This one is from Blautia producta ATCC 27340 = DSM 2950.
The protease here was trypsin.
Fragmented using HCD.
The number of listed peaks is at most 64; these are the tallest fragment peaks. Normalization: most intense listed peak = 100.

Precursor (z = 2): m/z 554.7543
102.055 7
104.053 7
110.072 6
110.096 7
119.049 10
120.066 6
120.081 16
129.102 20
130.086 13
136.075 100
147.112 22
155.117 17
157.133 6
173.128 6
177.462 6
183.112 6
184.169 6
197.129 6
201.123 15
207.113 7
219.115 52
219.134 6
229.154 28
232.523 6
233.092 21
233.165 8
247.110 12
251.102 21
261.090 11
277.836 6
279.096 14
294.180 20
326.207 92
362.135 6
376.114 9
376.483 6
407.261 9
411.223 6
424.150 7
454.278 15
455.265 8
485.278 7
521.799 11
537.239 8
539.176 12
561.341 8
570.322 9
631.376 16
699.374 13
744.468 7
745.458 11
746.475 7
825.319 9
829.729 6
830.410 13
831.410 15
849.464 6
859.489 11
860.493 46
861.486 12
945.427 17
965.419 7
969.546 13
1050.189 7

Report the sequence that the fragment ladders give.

The 2+ precursor at m/z 554.7543 corresponds to a neutral mass of 1107.494 Da.

y series (read from the C-terminus; start 19.018, water plus a proton):
y1 147.112: +128.094 = K
y2 294.180: +147.068 = F
y3 407.261: +113.081 = L/I
y4 570.322: +163.061 = Y
y5 699.374: +129.052 = E
y6 830.410: +131.036 = M
y7 945.427: +115.017 = D
Interval from the last y ion to the full peptide (MH+): 163.07 = Y

b series | from N-terminus | start H+ (1.007):
b2 279.096: +278.089 = a gap that could be D + Y, or M + M(+15.99)
b4 539.176: +260.080 = a gap that could be E + M

With a calculated mass of 1107.495 Da, YDMEYLFK is the matched peptide. Caveat: nothing in these steps tells L from I.

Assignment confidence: almost certain
Peak identities:
| m/z | ion |
|---|---|
| 136.075 | imm(Y) |
| 147.112 | y1 |
| 251.102 | a2 |
| 129.102 | y1-H2O |
| 294.180 | y2 |
| 945.427 | y7 |
| 120.081 | imm(F) |
| 279.096 | b2 |
| 699.374 | y5 |
| 830.410 | y6 |
| 130.086 | y1-NH3 |
| 539.176 | b4 |
| 261.090 | b2-H2O |
| 570.322 | y4 |
| 376.114 | internal DME |
| 407.261 | y3 |
| 424.150 | internal MEY |
| 102.055 | imm(E) |
| 104.053 | imm(M) |